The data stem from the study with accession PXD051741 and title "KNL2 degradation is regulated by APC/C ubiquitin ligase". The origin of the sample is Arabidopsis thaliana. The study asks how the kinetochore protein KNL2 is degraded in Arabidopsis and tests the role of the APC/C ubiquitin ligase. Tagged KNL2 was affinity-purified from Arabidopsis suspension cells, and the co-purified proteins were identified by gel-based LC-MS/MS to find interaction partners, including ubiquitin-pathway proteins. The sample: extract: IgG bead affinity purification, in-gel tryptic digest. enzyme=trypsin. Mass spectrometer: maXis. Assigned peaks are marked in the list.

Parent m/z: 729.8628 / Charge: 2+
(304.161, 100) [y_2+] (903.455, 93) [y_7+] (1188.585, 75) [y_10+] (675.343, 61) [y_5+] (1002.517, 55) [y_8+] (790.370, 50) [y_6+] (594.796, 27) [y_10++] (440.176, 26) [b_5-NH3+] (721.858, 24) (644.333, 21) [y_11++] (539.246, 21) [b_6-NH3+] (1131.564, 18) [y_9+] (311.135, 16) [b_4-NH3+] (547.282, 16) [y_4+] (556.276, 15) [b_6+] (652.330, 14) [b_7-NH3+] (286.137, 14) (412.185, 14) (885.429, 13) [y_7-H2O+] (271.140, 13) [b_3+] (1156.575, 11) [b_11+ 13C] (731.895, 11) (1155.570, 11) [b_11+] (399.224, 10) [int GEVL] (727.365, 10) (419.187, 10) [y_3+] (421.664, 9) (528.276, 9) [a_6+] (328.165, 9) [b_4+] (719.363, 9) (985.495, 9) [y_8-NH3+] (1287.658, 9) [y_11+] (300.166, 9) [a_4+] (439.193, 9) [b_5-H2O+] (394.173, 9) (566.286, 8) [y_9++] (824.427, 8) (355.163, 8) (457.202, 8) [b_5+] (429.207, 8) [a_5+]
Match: GNVGEVLDQKDER
Estimated confidence: 0.99
Modifications: none
Formula: C59H99N19O24
Intensity explained: 87%
Bond coverage: 10 of 12
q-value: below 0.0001
Source protein: ABC transporter E family member 2 (ABCE2, Q8LPJ4)
Order taken from the database: G1-N2, E12-R13